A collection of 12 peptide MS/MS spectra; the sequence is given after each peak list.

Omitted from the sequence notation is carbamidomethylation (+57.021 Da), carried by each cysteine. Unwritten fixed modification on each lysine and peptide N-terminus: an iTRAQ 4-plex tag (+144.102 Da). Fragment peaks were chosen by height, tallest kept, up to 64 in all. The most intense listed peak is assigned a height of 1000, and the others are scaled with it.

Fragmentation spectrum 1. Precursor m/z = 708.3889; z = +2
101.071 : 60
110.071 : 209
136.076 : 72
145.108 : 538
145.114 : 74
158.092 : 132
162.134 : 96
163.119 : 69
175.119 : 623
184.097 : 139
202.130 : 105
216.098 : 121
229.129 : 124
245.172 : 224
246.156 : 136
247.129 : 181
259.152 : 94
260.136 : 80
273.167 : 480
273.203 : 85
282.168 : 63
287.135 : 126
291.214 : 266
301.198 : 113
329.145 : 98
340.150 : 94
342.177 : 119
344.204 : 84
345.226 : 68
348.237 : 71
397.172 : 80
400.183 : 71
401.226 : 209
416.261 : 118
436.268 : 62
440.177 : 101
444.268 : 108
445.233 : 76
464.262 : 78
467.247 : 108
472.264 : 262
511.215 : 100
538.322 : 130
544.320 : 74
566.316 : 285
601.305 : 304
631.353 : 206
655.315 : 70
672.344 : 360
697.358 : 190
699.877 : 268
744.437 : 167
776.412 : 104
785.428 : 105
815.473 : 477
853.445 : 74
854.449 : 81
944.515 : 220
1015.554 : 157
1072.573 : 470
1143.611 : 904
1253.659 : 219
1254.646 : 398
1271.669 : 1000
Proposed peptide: QAGAEALSQAVAR (prob. 0.99)
Theoretical neutral mass: 1414.7650 Da
Order not fixed by the main ion series: none
Peak labels:
  175.119 y1
  246.156 y2
  345.226 y3
  416.261 y4
  544.320 y5
  631.353 y6
  744.437 y7
  815.473 y8
  944.515 y9
  1015.554 y10
  1072.573 y11
  1143.611 y12
  273.167 b1
  344.204 b2
  401.226 b3
  472.264 b4
  601.305 b5
  672.344 b6
  785.428 b7
  158.092 y1-NH3
  229.129 y2-NH3
  655.315 b6-NH3
  854.449 b8-H2O
  245.172 a1
  444.268 a4
  699.877 prec-NH3^2
  216.098 SQ internal
  287.135 SQA internal
  329.145 AGAE internal
  101.071 imm. Q
  145.108 intact tag

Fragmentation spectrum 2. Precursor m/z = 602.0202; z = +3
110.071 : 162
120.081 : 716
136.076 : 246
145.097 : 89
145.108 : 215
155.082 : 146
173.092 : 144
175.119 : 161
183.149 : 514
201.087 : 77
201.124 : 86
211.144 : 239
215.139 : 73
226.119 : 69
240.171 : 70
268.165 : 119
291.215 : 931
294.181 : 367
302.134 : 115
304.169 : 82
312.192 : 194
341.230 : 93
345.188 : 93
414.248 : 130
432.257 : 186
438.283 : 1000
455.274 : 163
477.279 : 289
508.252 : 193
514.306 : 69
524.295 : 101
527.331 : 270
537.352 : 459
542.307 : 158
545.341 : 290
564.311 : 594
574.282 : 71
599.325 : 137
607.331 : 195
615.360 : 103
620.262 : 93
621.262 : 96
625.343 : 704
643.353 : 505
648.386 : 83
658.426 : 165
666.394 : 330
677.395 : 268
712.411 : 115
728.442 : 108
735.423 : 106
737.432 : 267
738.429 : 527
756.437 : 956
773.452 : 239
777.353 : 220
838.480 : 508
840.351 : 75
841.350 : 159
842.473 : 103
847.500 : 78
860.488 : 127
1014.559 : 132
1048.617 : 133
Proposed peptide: SISIIDSPGILSGEK (prob. 0.90)
Theoretical neutral mass: 1803.0233 Da
Order not fixed by the main ion series: S1-S3, G13-E14
Peak labels:
  291.215 y1
  477.279 y3
  564.311 y4
  677.395 y5
  847.500 y7
  432.257 b3
  545.341 b4
  658.426 b5
  773.452 b6
  860.488 b7
  1014.559 b9
  414.248 b3-H2O
  527.331 b4-H2O
  842.473 b7-H2O
  268.165 PGI internal
  145.108 intact tag

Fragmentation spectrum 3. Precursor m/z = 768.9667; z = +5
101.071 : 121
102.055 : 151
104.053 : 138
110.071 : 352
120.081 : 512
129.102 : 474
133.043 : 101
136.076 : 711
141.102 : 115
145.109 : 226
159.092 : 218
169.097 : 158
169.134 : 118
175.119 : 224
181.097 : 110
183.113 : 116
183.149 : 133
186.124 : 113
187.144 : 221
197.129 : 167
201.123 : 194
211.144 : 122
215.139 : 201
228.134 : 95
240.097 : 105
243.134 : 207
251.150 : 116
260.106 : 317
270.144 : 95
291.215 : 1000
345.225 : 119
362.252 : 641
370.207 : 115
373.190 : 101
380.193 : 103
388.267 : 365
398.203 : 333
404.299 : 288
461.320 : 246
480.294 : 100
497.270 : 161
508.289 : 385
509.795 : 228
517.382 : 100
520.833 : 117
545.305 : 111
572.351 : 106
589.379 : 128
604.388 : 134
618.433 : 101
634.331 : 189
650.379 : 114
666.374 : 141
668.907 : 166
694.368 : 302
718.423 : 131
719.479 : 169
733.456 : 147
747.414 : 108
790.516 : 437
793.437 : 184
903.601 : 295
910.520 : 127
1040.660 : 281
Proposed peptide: VTYWVNDYNSNSCDQNLNYCIELIEQVAK (prob. 0.90)
Theoretical neutral mass: 3839.8015 Da
Order not fixed by the main ion series: V1-T2, N6-I24
Peak labels:
  291.215 y1
  362.252 y2
  461.320 y3
  589.379 y4
  718.423 y5
  345.225 b2
  508.289 b3
  694.368 b4
  793.437 b5
  572.351 y4-NH3
  480.294 a3
  666.374 a4
  101.071 imm. Q
  102.055 imm. E
  133.043 imm. C(cam)
  136.076 imm. Y
  159.092 imm. W
  145.109 intact tag

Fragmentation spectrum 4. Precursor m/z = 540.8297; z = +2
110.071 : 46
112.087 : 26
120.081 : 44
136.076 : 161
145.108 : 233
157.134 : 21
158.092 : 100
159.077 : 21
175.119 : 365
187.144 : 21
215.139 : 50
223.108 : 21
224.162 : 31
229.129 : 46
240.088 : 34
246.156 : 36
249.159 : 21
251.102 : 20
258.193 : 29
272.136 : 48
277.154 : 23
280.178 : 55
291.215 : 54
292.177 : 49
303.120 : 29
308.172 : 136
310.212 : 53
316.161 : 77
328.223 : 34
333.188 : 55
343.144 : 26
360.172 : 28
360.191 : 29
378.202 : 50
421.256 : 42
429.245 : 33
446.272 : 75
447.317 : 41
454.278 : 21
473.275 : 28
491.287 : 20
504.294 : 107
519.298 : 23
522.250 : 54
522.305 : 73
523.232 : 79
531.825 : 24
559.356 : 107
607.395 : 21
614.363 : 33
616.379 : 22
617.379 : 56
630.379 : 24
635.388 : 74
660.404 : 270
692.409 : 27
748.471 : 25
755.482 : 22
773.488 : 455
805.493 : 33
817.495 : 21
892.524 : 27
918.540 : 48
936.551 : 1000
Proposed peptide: YLTLLSAR (prob. 0.99)
Theoretical neutral mass: 1079.6461 Da
Order not fixed by the main ion series: none
Peak labels:
  175.119 y1
  246.156 y2
  333.188 y3
  446.272 y4
  559.356 y5
  280.178 y5^2
  660.404 y6
  773.488 y7
  308.172 b1
  421.256 b2
  522.305 b3
  635.388 b4
  748.471 b5
  158.092 y1-NH3
  229.129 y2-NH3
  316.161 y3-NH3
  429.245 y4-NH3
  755.482 y7-H2O
  504.294 b3-H2O
  617.379 b4-H2O
  817.495 b6-H2O
  607.395 a4
  531.825 prec-H2O^2
  159.077 SA internal
  187.144 LT-CO internal
  215.139 LT internal
  310.212 LTL-H2O internal
  328.223 LTL internal
  112.087 imm. R-NH3
  136.076 imm. Y
  145.108 intact tag

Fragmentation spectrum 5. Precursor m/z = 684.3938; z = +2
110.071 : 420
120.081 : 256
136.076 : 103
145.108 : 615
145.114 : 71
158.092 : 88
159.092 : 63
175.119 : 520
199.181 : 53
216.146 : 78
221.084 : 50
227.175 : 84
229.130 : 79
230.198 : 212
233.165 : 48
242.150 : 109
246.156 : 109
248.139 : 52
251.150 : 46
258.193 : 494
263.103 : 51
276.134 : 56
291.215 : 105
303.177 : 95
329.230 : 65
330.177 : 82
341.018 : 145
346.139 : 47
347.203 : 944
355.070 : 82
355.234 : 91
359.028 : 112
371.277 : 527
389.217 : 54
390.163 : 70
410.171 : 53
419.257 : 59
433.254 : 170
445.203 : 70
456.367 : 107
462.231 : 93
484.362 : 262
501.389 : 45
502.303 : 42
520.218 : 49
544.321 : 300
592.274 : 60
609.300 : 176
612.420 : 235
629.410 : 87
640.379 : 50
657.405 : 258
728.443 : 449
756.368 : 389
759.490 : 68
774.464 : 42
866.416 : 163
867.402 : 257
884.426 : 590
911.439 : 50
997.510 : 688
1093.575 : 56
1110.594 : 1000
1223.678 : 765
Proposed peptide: ILIQFFDTAR (prob. 0.99)
Theoretical neutral mass: 1366.7731 Da
Order not fixed by the main ion series: none
Peak labels:
  175.119 y1
  246.156 y2
  347.203 y3
  462.231 y4
  609.300 y5
  756.368 y6
  884.426 y7
  997.510 y8
  1110.594 y9
  258.193 b1
  371.277 b2
  484.362 b3
  612.420 b4
  759.490 b5
  158.092 y1-NH3
  229.130 y2-NH3
  330.177 y3-NH3
  445.203 y4-NH3
  592.274 y5-NH3
  866.416 y7-H2O
  867.402 y7-NH3
  1093.575 y9-NH3
  230.198 a1
  456.367 a3
  199.181 LI-CO internal
  227.175 LI internal
  242.150 IQ internal
  248.139 QF-CO internal
  263.103 FD internal
  276.134 QF internal
  355.234 LIQ internal
  389.217 IQF internal
  410.171 FFD internal
  502.303 LIQF internal
  120.081 imm. F
  145.108 intact tag

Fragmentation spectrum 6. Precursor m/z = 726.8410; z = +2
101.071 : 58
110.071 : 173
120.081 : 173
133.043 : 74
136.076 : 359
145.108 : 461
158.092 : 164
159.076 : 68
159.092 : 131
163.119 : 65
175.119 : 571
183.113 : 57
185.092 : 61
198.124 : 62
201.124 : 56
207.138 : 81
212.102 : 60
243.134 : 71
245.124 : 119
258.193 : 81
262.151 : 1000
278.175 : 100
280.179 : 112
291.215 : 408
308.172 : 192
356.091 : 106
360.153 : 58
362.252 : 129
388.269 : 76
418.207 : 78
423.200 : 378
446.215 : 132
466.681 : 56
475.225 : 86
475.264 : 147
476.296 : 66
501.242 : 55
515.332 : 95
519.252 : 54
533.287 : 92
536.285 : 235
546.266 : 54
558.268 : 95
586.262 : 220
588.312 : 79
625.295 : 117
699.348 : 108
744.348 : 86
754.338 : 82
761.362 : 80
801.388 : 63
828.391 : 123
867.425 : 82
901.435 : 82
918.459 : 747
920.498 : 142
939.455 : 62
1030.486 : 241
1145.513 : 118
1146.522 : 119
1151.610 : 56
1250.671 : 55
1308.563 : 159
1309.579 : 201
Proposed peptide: YDYLEFTDSR (prob. 0.99)
Theoretical neutral mass: 1451.6691 Da
Order not fixed by the main ion series: F6-D8
Peak labels:
  175.119 y1
  262.151 y2
  625.295 y5
  754.338 y6
  867.425 y7
  1030.486 y8
  1145.513 y9
  308.172 b1
  423.200 b2
  586.262 b3
  699.348 b4
  828.391 b5
  158.092 y1-NH3
  245.124 y2-NH3
  360.153 y3-NH3
  280.179 a1
  558.268 a3
  243.134 LE internal
  120.081 imm. F
  136.076 imm. Y
  145.108 intact tag
  1146.522 y9 M+1

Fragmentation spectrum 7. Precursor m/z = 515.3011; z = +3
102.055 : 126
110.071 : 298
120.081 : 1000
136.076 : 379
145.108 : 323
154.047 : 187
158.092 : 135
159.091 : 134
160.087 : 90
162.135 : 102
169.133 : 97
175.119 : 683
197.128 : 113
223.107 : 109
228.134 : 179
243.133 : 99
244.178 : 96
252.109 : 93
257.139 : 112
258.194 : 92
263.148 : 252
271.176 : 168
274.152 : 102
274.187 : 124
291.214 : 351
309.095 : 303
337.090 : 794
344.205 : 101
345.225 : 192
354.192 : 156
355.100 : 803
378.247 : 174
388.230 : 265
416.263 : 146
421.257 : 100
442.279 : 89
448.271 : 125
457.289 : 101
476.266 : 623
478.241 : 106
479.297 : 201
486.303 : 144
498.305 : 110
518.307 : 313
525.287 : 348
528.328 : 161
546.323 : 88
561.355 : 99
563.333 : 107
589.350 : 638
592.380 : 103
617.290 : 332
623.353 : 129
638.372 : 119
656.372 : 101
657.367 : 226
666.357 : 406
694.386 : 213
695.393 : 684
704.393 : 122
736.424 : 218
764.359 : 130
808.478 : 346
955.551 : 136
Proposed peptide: VTMLFLGLHNVR (prob. 0.99)
Theoretical neutral mass: 1542.8826 Da
Order not fixed by the main ion series: none
Peak labels:
  175.119 y1
  274.187 y2
  388.230 y3
  525.287 y4
  263.148 y4^2
  638.372 y5
  695.393 y6
  808.478 y7
  955.551 y8
  244.178 b1
  345.225 b2
  476.266 b3
  589.350 b4
  736.424 b5
  158.092 y1-NH3
  448.271 a3
  561.355 a4
  252.109 HN internal
  421.257 LGLH internal
  110.071 imm. H
  120.081 imm. F
  145.108 intact tag

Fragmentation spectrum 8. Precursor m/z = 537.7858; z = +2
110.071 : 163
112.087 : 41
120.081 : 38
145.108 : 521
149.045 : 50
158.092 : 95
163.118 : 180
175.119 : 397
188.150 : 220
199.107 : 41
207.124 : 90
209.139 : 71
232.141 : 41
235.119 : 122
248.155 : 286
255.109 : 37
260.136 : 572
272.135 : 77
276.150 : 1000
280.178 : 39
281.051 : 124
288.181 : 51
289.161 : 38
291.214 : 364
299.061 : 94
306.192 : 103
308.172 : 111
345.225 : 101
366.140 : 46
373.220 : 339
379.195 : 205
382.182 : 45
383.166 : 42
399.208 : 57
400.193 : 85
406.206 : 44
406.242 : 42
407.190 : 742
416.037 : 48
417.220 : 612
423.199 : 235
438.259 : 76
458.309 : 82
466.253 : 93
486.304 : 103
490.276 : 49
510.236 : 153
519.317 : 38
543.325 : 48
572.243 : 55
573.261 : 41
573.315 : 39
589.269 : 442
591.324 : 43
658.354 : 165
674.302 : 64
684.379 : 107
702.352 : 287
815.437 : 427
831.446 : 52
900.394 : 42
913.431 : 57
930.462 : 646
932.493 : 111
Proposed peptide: DLIGDQNR (prob. 0.99)
Theoretical neutral mass: 1073.5587 Da
Order not fixed by the main ion series: none
Peak labels:
  175.119 y1
  289.161 y2
  417.220 y3
  589.269 y5
  702.352 y6
  815.437 y7
  260.136 b1
  373.220 b2
  486.304 b3
  543.325 b4
  658.354 b5
  158.092 y1-NH3
  272.135 y2-NH3
  399.208 y3-H2O
  400.193 y3-NH3
  572.243 y5-NH3
  232.141 a1
  345.225 a2
  458.309 a3
  112.087 imm. R-NH3
  145.108 intact tag

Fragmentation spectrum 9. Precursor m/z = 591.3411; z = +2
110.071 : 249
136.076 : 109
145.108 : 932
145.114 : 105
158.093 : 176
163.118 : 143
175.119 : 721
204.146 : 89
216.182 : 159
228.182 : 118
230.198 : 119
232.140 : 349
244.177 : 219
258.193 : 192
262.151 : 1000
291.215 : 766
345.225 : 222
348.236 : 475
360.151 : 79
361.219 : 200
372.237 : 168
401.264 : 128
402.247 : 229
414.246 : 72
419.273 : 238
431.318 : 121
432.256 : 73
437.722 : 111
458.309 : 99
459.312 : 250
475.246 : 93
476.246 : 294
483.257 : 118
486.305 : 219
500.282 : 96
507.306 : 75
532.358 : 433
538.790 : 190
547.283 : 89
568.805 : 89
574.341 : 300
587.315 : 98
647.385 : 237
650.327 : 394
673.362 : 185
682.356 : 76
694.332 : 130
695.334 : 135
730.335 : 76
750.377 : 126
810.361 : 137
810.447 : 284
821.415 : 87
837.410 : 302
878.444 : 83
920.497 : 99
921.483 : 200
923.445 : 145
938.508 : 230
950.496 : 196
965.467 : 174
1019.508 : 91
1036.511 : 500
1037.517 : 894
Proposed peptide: VQYDLQK (prob. 0.99)
Theoretical neutral mass: 1180.6696 Da
Order not fixed by the main ion series: none
Peak labels:
  291.215 y1
  419.273 y2
  532.358 y3
  647.385 y4
  810.447 y5
  938.508 y6
  244.177 b1
  372.237 b2
  650.327 b4
  401.264 y2-H2O
  402.247 y2-NH3
  920.497 y6-H2O
  921.483 y6-NH3
  216.182 a1
  507.306 a3
  136.076 imm. Y
  145.108 intact tag

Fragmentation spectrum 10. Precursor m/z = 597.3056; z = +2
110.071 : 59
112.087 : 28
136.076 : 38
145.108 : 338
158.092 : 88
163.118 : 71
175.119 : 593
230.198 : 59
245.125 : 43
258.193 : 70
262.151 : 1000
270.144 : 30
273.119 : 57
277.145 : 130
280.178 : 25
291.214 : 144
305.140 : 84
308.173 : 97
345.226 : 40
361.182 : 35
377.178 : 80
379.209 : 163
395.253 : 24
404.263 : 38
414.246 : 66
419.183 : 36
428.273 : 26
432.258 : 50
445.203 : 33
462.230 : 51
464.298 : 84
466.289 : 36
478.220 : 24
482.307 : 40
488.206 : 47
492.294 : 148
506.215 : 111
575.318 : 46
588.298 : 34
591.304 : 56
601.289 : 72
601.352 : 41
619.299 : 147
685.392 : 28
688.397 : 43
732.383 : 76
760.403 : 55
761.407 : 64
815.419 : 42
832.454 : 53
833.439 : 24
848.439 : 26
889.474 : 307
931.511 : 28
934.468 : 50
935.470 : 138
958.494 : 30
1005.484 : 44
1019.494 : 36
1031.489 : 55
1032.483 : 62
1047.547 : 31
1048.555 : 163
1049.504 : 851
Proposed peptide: CGGSLLTADR (prob. 0.99)
Theoretical neutral mass: 1192.5992 Da
Order not fixed by the main ion series: A8-D9
Peak labels:
  175.119 y1
  361.182 y3
  462.230 y4
  575.318 y5
  688.397 y6
  832.454 y8
  889.474 y9
  305.140 b1
  419.183 b3
  506.215 b4
  619.299 b5
  732.383 b6
  1019.494 b9
  158.092 y1-NH3
  273.119 y2-NH3
  445.203 y4-NH3
  488.206 b4-H2O
  601.289 b5-H2O
  815.419 b7-H2O
  277.145 a1
  478.220 a4
  591.304 a5
  588.298 prec-H2O^2
  112.087 imm. R-NH3
  145.108 intact tag

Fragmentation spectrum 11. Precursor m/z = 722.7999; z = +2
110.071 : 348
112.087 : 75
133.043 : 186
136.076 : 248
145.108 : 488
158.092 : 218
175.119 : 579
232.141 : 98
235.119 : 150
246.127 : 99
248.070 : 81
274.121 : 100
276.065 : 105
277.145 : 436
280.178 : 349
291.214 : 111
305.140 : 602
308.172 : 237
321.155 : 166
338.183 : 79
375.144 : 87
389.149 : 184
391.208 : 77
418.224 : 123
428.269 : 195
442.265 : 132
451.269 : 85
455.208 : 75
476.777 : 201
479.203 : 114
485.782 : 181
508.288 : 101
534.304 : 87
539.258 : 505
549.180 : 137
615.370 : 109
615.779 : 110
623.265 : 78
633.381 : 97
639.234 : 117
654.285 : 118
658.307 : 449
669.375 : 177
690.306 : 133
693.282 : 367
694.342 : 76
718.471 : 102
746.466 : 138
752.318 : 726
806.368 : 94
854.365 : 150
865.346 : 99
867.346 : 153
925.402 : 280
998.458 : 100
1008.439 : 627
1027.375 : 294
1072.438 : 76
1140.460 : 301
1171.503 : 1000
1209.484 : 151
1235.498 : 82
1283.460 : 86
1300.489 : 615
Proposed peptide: CICDLCSCGR (prob. 0.99)
Theoretical neutral mass: 1443.5849 Da
Order not fixed by the main ion series: S7-C8
Peak labels:
  175.119 y1
  232.141 y2
  479.203 y4
  639.234 y5
  752.318 y6
  867.346 y7
  1027.375 y8
  1140.460 y9
  305.140 b1
  418.224 b2
  693.282 b4
  806.368 b5
  158.092 y1-NH3
  375.144 y3-NH3
  277.145 a1
  389.149 ICD internal
  549.180 CDLC internal
  112.087 imm. R-NH3
  133.043 imm. C(cam)
  145.108 intact tag

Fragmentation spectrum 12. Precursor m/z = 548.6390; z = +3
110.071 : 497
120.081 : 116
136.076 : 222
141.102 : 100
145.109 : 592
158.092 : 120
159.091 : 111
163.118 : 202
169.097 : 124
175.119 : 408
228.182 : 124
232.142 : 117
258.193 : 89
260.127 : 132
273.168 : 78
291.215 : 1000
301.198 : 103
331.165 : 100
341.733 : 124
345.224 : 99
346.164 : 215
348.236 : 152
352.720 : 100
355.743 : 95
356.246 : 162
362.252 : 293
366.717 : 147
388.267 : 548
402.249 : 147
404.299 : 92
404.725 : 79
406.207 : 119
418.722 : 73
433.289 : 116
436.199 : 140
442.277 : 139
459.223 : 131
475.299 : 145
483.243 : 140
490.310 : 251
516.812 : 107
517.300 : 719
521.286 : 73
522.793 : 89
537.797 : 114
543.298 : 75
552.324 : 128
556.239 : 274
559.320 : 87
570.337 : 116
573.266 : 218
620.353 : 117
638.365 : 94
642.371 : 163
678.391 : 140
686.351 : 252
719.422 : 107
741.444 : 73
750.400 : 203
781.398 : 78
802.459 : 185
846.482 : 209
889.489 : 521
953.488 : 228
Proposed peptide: WKEVQDQPGLR (prob. 0.90)
Theoretical neutral mass: 1642.9035 Da
Order not fixed by the main ion series: W1-E3, V4-D6, G9-L10
Peak labels:
  175.119 y1
  345.224 y3
  442.277 y4
  570.337 y5
  366.717 b3^2
  537.797 b6^2
  158.092 y1-NH3
  159.091 imm. W
  145.109 intact tag

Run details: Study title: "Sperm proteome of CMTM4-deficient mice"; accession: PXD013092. The sample analysed here came from Mus musculus. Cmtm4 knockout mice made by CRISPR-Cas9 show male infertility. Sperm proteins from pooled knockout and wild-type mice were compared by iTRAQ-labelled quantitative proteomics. Recorded for this sample: material: sperm; itraq mix: Cmtm4 knockout and wild type. For digestion, trypsin was used. The instrument used was Q Exactive.